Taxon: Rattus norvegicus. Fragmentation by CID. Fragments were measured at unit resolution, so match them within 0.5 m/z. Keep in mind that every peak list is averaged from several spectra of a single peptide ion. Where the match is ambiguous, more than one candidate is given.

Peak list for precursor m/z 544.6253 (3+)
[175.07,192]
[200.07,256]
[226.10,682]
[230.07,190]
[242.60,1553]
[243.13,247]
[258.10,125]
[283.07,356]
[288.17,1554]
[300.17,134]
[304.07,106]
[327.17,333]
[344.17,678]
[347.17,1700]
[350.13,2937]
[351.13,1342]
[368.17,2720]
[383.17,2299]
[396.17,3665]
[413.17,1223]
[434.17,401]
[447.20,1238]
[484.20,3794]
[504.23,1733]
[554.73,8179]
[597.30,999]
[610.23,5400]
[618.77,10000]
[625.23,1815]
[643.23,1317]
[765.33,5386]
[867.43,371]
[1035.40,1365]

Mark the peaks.
| m/z | ion |
|---|---|
| 175.07 | y1+ |
| 226.10 | b2+ |
| 242.60 | y4++ |
| 283.07 | b3+ |
| 347.17 | y3+ |
| 368.17 | a4+ |
| 383.17 | y7++ |
| 396.17 | b4+ |
| 413.17 | y11+++ |
| 434.17 | b8++ |
| 447.20 | y8++ |
| 484.20 | y4+ |
| 504.23 | y9++ |
| 554.73 | y10++ |
| 597.30 | y5+ |
| 618.77 | y11++ |
| 625.23 | b6+ |
| 643.23 | b12++ |
| 765.33 | y7+ |
| 867.43 | b8+ |
| 1035.40 | b10+ |

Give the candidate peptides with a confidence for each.
Q(pyro)NGIQTNKPALHATR, probability 99%

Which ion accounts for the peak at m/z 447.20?
Peak at m/z 447.20, assigned y8++: the last 8 residues (KPALHATR), charge 2+.